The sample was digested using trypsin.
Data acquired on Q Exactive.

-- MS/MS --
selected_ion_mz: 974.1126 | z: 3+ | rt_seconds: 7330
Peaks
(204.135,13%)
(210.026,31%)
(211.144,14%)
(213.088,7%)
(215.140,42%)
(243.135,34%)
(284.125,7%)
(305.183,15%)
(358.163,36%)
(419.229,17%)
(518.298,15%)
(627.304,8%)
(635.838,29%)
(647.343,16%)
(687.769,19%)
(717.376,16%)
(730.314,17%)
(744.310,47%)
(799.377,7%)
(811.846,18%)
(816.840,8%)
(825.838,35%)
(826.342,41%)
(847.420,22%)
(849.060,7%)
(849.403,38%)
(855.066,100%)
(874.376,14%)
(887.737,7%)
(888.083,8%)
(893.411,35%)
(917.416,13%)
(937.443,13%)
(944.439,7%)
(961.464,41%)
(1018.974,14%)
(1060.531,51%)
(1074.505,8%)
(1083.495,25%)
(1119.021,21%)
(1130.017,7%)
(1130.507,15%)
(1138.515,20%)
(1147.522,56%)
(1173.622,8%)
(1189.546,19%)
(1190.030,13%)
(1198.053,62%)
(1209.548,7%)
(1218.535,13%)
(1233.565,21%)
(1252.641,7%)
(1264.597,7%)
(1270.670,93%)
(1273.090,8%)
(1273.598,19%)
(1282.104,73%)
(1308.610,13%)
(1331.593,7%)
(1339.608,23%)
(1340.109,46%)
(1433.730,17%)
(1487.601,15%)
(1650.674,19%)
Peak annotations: none
Assignment: unknown